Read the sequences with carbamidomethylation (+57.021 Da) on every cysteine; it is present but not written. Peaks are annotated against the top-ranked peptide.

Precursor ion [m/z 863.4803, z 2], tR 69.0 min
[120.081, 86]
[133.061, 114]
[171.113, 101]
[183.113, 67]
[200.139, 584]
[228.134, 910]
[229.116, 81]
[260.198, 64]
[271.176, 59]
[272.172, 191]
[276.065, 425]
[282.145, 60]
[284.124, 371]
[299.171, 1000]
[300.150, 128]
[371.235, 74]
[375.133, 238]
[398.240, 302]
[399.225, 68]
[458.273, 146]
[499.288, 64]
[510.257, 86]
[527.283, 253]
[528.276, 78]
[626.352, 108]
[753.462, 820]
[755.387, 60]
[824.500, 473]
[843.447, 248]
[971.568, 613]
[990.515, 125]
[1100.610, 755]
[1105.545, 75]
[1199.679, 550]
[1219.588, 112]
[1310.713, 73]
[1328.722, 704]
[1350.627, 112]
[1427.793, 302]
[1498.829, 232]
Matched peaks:
imm F 120.081
internal-AV 171.113
a2 200.139
b2 228.134
a3 271.176
y2 272.172
b3-NH3 282.145
b3 299.171
b4 398.240
internal-AVEV 399.225
y4 458.273
a5 499.288
b5-NH3 510.257
b5 527.283
b6 626.352
y7 753.462
b7 755.387
y8 824.500
y9 971.568
y10 1100.610
y11 1199.679
y12-H2O 1310.713
y12 1328.722
y13 1427.793
y14 1498.829
Sequences that fit:
1. NIAVEVEFAPVVSVPR	0.99
Formula: C79H128N20O23
Theoretical neutral mass: 1724.9461 Da
Protein match: Ig-like domain-containing protein (PSYICH_LOCUS9488, A0A9P0GG05)
Species: Psylliodes chrysocephalus
Order not shown by the fragments: N1-I2, P10-V12, S13-V14, P15-R16

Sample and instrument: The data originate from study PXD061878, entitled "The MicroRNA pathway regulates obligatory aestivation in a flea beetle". Species of origin: Psylliodes chrysocephalus. Experimental condition: material: whole body, adult females (pool of 4). Digest: trypsin. Instrument: Q Exactive; fragmentation: HCD.